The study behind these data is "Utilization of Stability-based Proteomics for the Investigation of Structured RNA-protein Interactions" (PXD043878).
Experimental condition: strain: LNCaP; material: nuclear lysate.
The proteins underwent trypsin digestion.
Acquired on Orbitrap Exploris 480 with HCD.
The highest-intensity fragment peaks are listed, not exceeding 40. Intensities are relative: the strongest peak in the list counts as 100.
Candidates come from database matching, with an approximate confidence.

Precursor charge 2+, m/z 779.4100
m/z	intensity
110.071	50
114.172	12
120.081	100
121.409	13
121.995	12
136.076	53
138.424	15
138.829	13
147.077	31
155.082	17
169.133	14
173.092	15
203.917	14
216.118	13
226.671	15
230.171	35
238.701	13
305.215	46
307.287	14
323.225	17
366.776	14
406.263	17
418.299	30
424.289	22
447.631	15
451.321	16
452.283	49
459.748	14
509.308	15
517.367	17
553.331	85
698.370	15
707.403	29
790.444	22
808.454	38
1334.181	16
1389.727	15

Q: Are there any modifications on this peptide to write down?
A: Yes, it carries a TMTpro tag on the N-terminus.

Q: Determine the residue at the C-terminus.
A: That is glutamine (Q).

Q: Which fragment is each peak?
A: {"y1": 147.077, "b1": 452.283, "b2": 553.331, "b4": 707.403, "b5": 808.454, "b5-H2O": 790.444, "a1": 424.289, "Imm-F": 120.081, "whole tag": 305.215}

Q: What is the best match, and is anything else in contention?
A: {"(tmtpro)-FTPGTFTNQIQ": 0.99}

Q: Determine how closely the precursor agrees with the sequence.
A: The theoretical m/z is 779.4153, which gives an error of -6.7 ppm.